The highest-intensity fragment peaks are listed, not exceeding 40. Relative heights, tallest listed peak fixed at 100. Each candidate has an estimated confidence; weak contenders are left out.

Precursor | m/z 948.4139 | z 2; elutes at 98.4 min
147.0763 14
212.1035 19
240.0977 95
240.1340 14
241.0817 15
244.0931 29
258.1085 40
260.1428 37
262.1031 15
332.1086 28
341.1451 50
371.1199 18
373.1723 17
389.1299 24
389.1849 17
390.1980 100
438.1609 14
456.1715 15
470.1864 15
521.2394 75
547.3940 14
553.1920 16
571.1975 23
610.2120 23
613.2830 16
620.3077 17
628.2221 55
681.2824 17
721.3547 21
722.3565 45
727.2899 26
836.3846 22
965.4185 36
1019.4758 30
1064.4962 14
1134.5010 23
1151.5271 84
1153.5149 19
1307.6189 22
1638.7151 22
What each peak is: [(390.1980, "y3"), (240.0977, "b2-H2O"), (1151.5271, "y10"), (521.2394, "y4"), (628.2221, "b6-H2O"), (341.1451, "b3-H2O"), (258.1085, "b2"), (260.1428, "int(MK)"), (965.4185, "y8"), (244.0931, "y2-H2O"), (332.1086, "int(TDD)"), (727.2899, "b7-H2O"), (389.1299, "int(TDDG)"), (571.1975, "b5-H2O"), (1134.5010, "y10-NH3"), (1307.6189, "y12"), (836.3846, "y7"), (1638.7151, "y15"), (721.3547, "y6"), (620.3077, "y5"), (389.1849, "int(MKE)"), (373.1723, "y3-NH3"), (456.1715, "b4-H2O"), (262.1031, "y2"), (241.0817, "b2-NH3"), (1064.4962, "y9")]
Match: EQTDDGVSVEDTVMKEN
Confidence in the match: 0.99
Alternatives: none found
PTMs: none
Elemental formula: C75H122N20O35S
Precursor error: +1.6 ppm
Explained intensity: 77%
Backbone bonds with an ion: 11 of 16
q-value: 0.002
Measured neutral mass: 1894.813 Da

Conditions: This one is from Arabidopsis thaliana. Sample details: material: seedling nuclei; time: 10 days old; genotype: DEK3 T313D-GFP (phospho-mimic); treatment: GFP immunoprecipitation; extract: anti-GFP pull-down of cross-linked nuclear extract. Digestion enzyme: trypsin. The instrument was Q Exactive, and the fragmentation method was HCD.